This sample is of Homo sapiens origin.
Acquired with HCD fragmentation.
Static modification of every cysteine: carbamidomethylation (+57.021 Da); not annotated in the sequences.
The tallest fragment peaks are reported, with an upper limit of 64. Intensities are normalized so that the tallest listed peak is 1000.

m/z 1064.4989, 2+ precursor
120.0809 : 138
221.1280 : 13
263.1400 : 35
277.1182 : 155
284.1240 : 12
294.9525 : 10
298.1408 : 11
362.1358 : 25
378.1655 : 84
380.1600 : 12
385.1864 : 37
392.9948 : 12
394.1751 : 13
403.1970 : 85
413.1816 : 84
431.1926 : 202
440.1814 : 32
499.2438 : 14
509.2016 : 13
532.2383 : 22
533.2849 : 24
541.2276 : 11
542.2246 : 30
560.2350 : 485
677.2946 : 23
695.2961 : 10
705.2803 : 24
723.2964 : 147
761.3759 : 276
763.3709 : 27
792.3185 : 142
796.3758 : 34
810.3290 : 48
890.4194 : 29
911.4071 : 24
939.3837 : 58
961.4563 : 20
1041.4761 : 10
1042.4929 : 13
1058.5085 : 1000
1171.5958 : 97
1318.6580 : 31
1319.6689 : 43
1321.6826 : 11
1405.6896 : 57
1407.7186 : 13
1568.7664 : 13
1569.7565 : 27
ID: (-17.03)-QATFEYSFIPAEPMGGRPF
Probability correct: 99%
Calculated monoisotopic mass: 2126.9772 Da
Precursor mass error: +2.9 ppm
Explained intensity: 91%
Backbone bonds with an ion: 12 of 18
Protein: Translocon-associated protein subunit alpha (SSR1, P43307)
Position in protein: 151-169
Organism: Homo sapiens
Measured neutral mass: 2126.983 Da
Order not shown by the fragments: Q1-T3, P13-M14, G15-R17, P18-F19
Peaks accounted for: 263.1400: y2 +PF; 533.2849: y5 +GGR; 761.3759: y7 +PM; 890.4194: y8 +E; 961.4563: y9 +A; 1058.5085: y10 +P; 1171.5958: y11 +I; 1318.6580: y12 +F; 1405.6896: y13 +S; 1568.7664: y14 +Y; 284.1240: b3 +(-17.03)-QAT; 431.1926: b4 +F; 560.2350: b5 +E; 723.2964: b6 +Y; 810.3290: b7 +S; 1041.4761: y10-NH3; 413.1816: b4-H2O; 542.2246: b5-H2O; 705.2803: b6-H2O; 792.3185: b7-H2O; 939.3837: b8-H2O; 403.1970: a4; 532.2383: a5; 277.1182: int(FE); 298.1408: int(PAE); 378.1655: int(TFE); 440.1814: int(FEY); 499.2438: int(PMGGR); 541.2276: int(TFEY); 120.0809: imm(F); 1319.6689: y12 iso1